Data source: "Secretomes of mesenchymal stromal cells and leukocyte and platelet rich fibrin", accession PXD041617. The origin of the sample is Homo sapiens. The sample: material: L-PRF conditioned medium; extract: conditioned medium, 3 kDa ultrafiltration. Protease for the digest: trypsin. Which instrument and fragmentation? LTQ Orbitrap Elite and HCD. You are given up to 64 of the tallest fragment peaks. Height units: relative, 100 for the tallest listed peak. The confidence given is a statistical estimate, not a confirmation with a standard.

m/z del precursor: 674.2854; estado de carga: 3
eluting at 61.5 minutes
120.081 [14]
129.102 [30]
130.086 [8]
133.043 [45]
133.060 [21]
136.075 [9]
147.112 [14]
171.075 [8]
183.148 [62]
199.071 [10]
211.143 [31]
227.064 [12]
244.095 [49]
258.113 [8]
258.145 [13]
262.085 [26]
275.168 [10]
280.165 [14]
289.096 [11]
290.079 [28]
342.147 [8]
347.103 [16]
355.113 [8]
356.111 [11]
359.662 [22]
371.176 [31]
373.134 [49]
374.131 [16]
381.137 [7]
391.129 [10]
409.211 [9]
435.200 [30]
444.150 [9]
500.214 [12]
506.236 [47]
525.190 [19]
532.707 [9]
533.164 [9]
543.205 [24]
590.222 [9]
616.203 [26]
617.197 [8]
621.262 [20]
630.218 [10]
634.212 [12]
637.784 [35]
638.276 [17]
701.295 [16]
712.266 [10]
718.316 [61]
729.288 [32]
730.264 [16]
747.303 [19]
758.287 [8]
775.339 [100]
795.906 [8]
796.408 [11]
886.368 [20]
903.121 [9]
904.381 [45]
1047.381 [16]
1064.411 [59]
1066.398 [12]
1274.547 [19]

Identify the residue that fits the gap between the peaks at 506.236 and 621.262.
Difference 115.026, in line with aspartate (D) (residue mass 115.027).

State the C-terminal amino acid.
K, lysine.

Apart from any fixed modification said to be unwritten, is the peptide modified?
Yes, the following: carbamidomethylation on C4, carbamidomethylation on C9 and carbamidomethylation on C15.

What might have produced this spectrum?
  DQEC(+57.02)TIPIC(+57.02)EGPDAC(+57.02)QK - confident, 99%

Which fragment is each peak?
{"775.339": "y7", "183.148": "IP-CO internal", "718.316": "y6", "1064.411": "y9", "244.095": "b2", "373.134": "b3", "506.236": "y4", "904.381": "y8", "133.043": "imm(C(cam))", "729.288": "b6-H2O", "371.176": "PIC(+57.02) internal", "211.143": "IP internal", "129.102": "y1-H2O", "435.200": "y3", "290.079": "EC(+57.02) internal", "616.203": "b5-H2O", "262.085": "C(+57.02)T internal", "359.662": "y6++", "886.368": "y8-H2O", "621.262": "y5", "747.303": "b6", "1274.547": "y11", "347.103": "C(+57.02)EG internal", "730.264": "b6-NH3", "1047.381": "y9-NH3", "701.295": "y6-NH3", "147.112": "y1", "258.145": "y2-NH3", "500.214": "PIC(+57.02)E internal", "634.212": "b5", "227.064": "b2-NH3", "289.096": "C(+57.02)Q internal", "356.111": "b3-NH3", "275.168": "y2", "391.129": "EC(+57.02)T internal", "444.150": "C(+57.02)EGP internal", "532.707": "y9++", "533.164": "b4", "130.086": "y1-NH3"}

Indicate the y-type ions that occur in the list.
y1, y2, y3, y4, y5, y6, y7, y8, y9 and y11.

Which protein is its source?
Scavenger receptor class F member 1 (SCARF1, Q14162), residues 49 to 65.

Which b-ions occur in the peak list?
b2, b3, b4, b5 and b6.